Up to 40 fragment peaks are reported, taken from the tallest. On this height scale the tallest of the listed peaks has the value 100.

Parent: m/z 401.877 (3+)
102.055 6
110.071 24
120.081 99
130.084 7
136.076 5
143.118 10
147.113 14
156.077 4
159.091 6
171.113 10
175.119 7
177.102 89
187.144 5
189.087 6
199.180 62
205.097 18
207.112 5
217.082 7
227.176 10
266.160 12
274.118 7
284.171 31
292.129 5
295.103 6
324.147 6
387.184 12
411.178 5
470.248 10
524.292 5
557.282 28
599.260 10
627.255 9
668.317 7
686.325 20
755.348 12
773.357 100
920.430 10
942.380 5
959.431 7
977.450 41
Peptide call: LLGFSESWHK
Chance of being right: 0.99
Molecular formula: C57H82N14O15; Bonds covered: 8 of 9; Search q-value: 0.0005; Source protein: Vitellogenin (EOD39_12989, A0A662YPP2); Neutral mass: 1202.609 Da; Order not shown by the fragments: none
Peaks accounted for: 102.055 is imm. E, 110.071 is imm. H, 120.081 is imm. F, 130.084 is y1-NH3, 143.118 is int. LG-CO, 147.113 is y1, 159.091 is imm. W, 171.113 is int. LG, 177.102 is int. GF-CO, 189.087 is int. SE-CO, 199.180 is a2, 205.097 is int. GF, 217.082 is int. SE, 227.176 is b2, 266.160 is y2-H2O, 274.118 is int. SW, 284.171 is y2, 292.129 is int. GFS, 324.147 is int. WH, 387.184 is y6²⁺, 411.178 is int. SWH, 470.248 is y3, 557.282 is y4, 668.317 is y5-H2O, 686.325 is y5, 755.348 is y6-H2O, 773.357 is y6, 920.430 is y7, 959.431 is y8-H2O, 977.450 is y8

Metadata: Sample: Acipenser baerii. Cleaved with trypsin. Spectrometer: Orbitrap Exploris 480.